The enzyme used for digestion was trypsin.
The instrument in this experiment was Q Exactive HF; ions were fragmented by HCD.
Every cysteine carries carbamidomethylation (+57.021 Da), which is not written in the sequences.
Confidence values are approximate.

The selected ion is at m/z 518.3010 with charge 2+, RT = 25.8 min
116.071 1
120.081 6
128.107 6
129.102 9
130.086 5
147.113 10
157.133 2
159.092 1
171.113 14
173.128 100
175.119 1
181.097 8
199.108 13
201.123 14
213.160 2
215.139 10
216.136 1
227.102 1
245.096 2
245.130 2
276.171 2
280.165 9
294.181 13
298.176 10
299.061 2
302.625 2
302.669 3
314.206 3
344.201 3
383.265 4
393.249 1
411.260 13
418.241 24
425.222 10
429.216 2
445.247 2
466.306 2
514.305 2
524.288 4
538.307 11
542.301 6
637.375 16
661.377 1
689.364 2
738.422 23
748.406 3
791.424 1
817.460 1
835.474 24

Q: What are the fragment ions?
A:
y1 +K	147.113
y2 +F	294.181
y3 +M	425.222
y4 +L	538.307
y5 +V	637.375
y6 +T	738.422
y7 +P	835.474
y7++	418.241
b2 +SI	201.123
b3 +P	298.176
y1-H2O	129.102
y1-NH3	130.086
y2-H2O	276.171
y7-H2O	817.460
b3-H2O	280.165
a2	173.128
internal-PT-CO	171.113
internal-PT-H2O	181.097
internal-PT	199.108
internal-VL	213.160
internal-LM	245.130
internal-TVL	314.206
internal-VLM	344.201
internal-IPTV	411.260
internal-TVLM	445.247
internal-PTVLM	542.301
internal-PTVLMF	689.364
imm(F)	120.081

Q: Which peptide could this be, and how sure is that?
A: SIPTVLMFK, high, 99%

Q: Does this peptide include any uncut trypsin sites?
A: It has none.